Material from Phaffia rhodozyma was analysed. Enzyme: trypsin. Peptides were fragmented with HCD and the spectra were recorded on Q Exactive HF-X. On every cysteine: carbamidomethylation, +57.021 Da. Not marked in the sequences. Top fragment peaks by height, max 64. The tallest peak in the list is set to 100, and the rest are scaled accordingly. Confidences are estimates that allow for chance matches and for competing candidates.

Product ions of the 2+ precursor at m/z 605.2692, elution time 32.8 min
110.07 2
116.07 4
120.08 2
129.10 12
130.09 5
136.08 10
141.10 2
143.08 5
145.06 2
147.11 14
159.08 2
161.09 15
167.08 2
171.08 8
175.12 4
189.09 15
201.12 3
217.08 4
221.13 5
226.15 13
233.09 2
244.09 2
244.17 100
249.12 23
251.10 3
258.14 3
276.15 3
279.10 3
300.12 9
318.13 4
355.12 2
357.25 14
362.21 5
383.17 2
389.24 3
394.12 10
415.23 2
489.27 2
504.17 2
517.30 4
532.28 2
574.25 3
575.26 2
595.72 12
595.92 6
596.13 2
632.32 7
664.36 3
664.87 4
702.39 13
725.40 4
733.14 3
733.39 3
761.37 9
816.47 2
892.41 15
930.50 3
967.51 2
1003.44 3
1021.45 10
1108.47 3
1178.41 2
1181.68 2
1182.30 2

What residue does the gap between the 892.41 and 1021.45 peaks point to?
Gap of 129.04 observed, consistent with residue mass 129.04 for glutamate (E).

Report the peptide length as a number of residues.
Residues: 10.

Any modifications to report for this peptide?
No, nothing to report.

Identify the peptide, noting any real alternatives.
TSEMEDQLEK, probability 99%

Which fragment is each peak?
mz,ion
129.10,y1-H2O
130.09,y1-NH3
147.11,y1
161.09,a2
171.08,b2-H2O
189.09,b2
258.14,y2-H2O
276.15,y2
300.12,b3-H2O
318.13,b3
389.24,y3
504.17,int(MEDQ)
517.30,y4
632.32,y5
761.37,y6
892.41,y7
1003.44,y8-H2O
1021.45,y8
1108.47,y9